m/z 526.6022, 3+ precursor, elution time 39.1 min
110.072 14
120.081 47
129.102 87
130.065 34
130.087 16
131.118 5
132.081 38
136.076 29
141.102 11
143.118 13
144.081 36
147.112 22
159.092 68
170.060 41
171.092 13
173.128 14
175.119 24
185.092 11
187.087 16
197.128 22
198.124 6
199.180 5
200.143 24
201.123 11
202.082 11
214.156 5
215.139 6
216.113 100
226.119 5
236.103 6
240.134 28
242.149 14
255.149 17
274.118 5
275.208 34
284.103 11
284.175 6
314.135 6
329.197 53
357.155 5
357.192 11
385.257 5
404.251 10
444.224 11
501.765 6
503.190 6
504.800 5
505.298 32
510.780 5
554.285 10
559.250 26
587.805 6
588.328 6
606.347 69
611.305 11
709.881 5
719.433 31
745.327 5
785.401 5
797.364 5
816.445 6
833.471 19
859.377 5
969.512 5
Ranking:
1. (cam)-WISDWNLTTEKK (low, 55%)
Observed mass: 1576.785 Da
Peak annotations:
216.113 a1
129.102 y1-H2O
606.347 y5
159.092 immonium W
329.197 a2
275.208 y2
505.298 y4
719.433 y6
559.250 b4
197.128 internal LT-H2O
147.112 y1
833.471 y7
130.087 y1-NH3
173.128 internal IS-CO
357.192 b2
611.305 y10²⁺
201.123 internal IS
444.224 b3
404.251 y3
215.139 internal LT
503.190 internal SDWN
588.328 y5-H2O
501.765 y8-NH3²⁺
816.445 y7-NH3
745.327 b5
859.377 b6

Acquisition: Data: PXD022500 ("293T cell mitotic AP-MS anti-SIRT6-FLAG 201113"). This sample is of Homo sapiens origin. The sample: strain: HEK293T; material: cells; treatment: paclitaxel (mitotic arrest); time: mitosis; medium: DMEM with 10% fetal bovine serum; extract: anti-FLAG immunoprecipitation, in-gel digest. Proteolytic enzyme: trypsin. Spectra from Q Exactive HF, fragmentation method HCD.